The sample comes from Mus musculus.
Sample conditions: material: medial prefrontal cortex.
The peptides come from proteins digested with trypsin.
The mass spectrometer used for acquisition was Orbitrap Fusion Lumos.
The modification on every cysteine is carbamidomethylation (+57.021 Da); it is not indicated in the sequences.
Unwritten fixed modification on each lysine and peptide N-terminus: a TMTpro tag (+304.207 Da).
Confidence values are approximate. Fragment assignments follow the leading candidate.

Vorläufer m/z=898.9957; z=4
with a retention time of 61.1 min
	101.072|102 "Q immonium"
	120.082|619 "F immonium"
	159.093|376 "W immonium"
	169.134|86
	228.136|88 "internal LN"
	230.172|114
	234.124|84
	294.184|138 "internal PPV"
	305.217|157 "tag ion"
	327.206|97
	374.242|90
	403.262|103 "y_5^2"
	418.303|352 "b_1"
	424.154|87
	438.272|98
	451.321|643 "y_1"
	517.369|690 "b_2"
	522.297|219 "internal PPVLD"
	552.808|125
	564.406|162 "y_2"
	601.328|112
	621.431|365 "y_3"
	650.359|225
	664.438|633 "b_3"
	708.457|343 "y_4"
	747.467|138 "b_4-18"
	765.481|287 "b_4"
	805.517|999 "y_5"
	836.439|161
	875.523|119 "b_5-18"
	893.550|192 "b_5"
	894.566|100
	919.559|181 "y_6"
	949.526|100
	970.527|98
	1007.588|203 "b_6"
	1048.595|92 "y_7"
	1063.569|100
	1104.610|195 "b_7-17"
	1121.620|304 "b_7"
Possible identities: {"LVFTQNNPPVLDQWLNFLTENPSGIK": 0.90}
Modified residues: only the fixed ones
Formula: C154[13C]14H260N36[15N]4O46
Theoretical neutral mass: 3591.9586 Da
Precursor error: -1.4 ppm
Share of listed intensity explained: 82%
Protein: DCN1-like protein 3 (Dcun1d3, Q8K0V2)
Species: Mus musculus
Measured neutral mass: 3591.954 Da
Order not fixed by the main ion series: P8-T19